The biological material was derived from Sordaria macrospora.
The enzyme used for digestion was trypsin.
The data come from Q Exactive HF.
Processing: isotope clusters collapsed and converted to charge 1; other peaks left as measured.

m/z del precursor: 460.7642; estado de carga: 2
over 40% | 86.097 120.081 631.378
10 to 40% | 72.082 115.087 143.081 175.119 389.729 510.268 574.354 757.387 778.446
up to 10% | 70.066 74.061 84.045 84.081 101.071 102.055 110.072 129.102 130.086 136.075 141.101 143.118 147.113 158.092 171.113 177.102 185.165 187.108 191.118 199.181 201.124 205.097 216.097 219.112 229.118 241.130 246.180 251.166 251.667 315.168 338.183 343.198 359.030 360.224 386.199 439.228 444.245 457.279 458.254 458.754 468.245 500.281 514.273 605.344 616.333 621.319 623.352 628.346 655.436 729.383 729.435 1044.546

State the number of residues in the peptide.
The peptide has 9 residues.

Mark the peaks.
y1 +K: 147.113
y2 +V: 246.180
y3 +N: 360.224
y5 +IT: 574.354
y6 +G: 631.378
y7 +F: 778.446
y7++: 389.729
b2 +AA: 143.081
y1-H2O: 129.102
y1-NH3: 130.086
y3-NH3: 343.198
y4-NH3: 444.245
b8-NH3: 757.387
a2: 115.087
internal GI-CO: 143.118
internal GI: 171.113
internal FG-CO: 177.102
internal AF-CO: 191.118
internal FG: 205.097
internal TN: 216.097
internal AF: 219.112
internal TNV: 315.168
Imm-V: 72.082
Imm-T: 74.061
Imm-K-NH3: 84.081
Imm-L/I: 86.097
Imm-F: 120.081

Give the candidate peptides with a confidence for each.
  AAFGITNVK [99%]

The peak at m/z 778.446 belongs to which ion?
The peak at m/z 778.446 comes from y7, that is, the last 7 residues (FGITNVK), charge 1+.